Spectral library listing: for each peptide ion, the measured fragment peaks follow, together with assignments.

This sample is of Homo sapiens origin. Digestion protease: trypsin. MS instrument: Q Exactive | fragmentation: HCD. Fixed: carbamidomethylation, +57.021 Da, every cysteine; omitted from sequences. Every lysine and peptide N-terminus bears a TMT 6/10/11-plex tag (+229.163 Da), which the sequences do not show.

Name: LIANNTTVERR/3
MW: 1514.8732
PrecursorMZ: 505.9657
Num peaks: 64
136.076 7
157.108 6 y1-H2O
157.133 6 internal IA-CO
158.092 11 y1-NH3
161.140 7
166.114 59 y2(2+)
173.128 6
175.119 100 y1
185.129 9 internal IA
186.087 6 internal AN
188.159 6
189.135 8
230.170 69 intact tag
248.181 20
269.124 7
280.168 9 y4(2+)
314.194 15 y2-NH3
315.260 27 a1
330.693 6 y5(2+)
331.219 21 y2
343.254 80 b1
376.275 15
381.216 7 y6(2+)
419.996 15
428.343 10 a2
443.236 27 y3-NH3
456.338 85 b2
460.262 7 y3
486.268 8 internal TVER
499.299 9
499.962 8 prec-H2O(3+)
500.290 14 prec-NH3(3+)
504.278 7
526.320 7
527.376 73 b3
530.780 11 y9(2+)
542.305 26 y4-NH3
544.403 7
559.332 9 y4
564.305 11
565.308 11
587.321 20 y10(2+)
600.346 10
613.424 11 a4
641.419 73 b4
643.353 27 y5-NH3
643.864 6
660.380 14 y5
664.377 6
679.381 7
679.882 16
680.389 20
727.466 7 a5
738.436 7 b5-NH3
744.400 9 y6-NH3
755.461 20 b5
851.422 6
852.426 13
856.510 7 b6
858.445 7 y7-NH3
904.449 8
972.482 8 y8-NH3
1017.533 6
1043.527 13 y9-NH3
Confidence in the match: near certain, 99%

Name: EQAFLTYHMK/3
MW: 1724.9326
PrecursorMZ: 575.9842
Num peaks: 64
120.081 38 imm. F
136.076 45 imm. Y
166.061 3
173.149 3
175.119 10
186.153 3
188.159 6
193.108 8
215.138 2 internal LT
230.170 60 intact tag
237.123 3
248.181 35
269.106 4 internal HM
273.134 3 internal YH-CO
288.202 8
301.129 8 internal YH
322.691 33 y3(2+)
331.218 6 a1
345.197 3
359.212 17 b1
375.272 2
376.275 70 y1
404.222 3 y4(2+)
428.752 2
457.298 2
459.276 2 a2
460.256 3 internal QAFL
463.307 12
477.323 3
487.272 33 b2
506.315 3
507.316 100 y2
508.260 5
509.315 2
530.316 13 a3
540.960 6
543.357 25
547.341 2
550.340 13
557.304 2
558.308 80 b3
597.319 6
644.376 40 y3
677.381 16 a4
704.374 3
705.377 71 b4
735.385 3
790.465 3 a5
807.436 18 y4
808.423 2
818.461 30 b5
864.430 7
875.482 4
891.513 2 a6
901.498 29 b6-H2O
901.579 3
908.488 8 y5
919.510 15 b6
929.583 3
931.594 2
994.496 2
997.510 2
1064.558 8 b7-H2O
1082.580 3 b7
Confidence in the match: near certain, 99%

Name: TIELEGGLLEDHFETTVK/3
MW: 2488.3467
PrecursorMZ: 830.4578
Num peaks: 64
120.081 9 imm. F
173.150 11
176.160 7
186.153 7
188.159 8
198.088 7
215.139 7 internal IE-CO
225.098 14 internal DH-CO
230.170 100 intact tag
235.071 10
243.134 14 internal IE
248.181 21
253.093 15 internal DH
255.108 7
257.139 8 internal HF-CO
285.134 10 internal HF
303.223 7 a1
331.218 21 b1
337.187 11
358.161 7 internal LED
365.182 7
376.276 73 y1
396.167 6
444.302 15 b2
473.246 7
475.344 32 y2
545.349 7 a3
545.809 11 y7(2+)
573.345 44 b3
576.393 35 y3
610.378 7
666.921 8
677.439 50 y4
686.430 32 b4
709.445 8
716.452 7
719.391 14
731.441 9
733.071 7
754.911 9
766.956 10
768.909 11 b12(2+)
787.476 8 a5
788.477 13 y5-H2O
800.474 6
806.483 59 y5
815.472 32 b5
872.494 14 b6
881.018 7
907.469 6
929.514 77 b7
937.556 7
942.502 12
953.552 49 y6
966.068 9
973.556 7
1014.608 13 a8
1042.599 52 b8
1090.609 16 y7
1155.682 16 b9
1284.724 13 b10
1318.637 7
1399.752 51 b11
1503.762 13
Confidence in the match: near certain, 99%

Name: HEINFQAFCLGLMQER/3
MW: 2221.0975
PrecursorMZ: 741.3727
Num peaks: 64
120.081 63 imm. F
133.043 10 imm. C(cam)
136.076 12
158.093 8 y1-NH3
159.092 7
165.103 12
173.150 6
175.119 34 y1
230.170 100 intact tag
234.123 8 internal NF-CO
246.127 11
248.181 39
248.639 7 b2(2+)
260.107 8 internal MQ
262.119 7 internal NF
276.134 9 internal FQ
282.179 6
291.184 21
305.182 7 b3(2+)
315.259 14
331.144 12 internal CLG
339.235 6 a1
343.209 8
343.255 14
345.197 8
348.207 7
362.203 59 b4(2+)
365.240 7
367.230 30 b1
376.276 42
400.276 11
421.740 12
432.221 10 y3
435.737 26 b5(2+)
444.252 10
456.294 11
468.277 7 a2
489.361 25
491.255 11 b6-NH3(2+)
496.272 53 b2
499.767 22 b6(2+)
535.286 17 b7(2+)
545.277 10
547.345 7
563.260 16 y4
609.357 30 b3
675.405 18
676.357 9
723.399 60 b4
732.451 7
733.367 58 y6
774.475 10
842.477 11 a5
846.451 28 y7
870.468 21 b5
993.544 9
998.527 11 b6
1006.483 25 y8
1069.562 8 b7
1139.652 7
1153.551 21 y9
1224.588 22 y10
1325.791 10
1326.788 15
Confidence in the match: near certain, 99%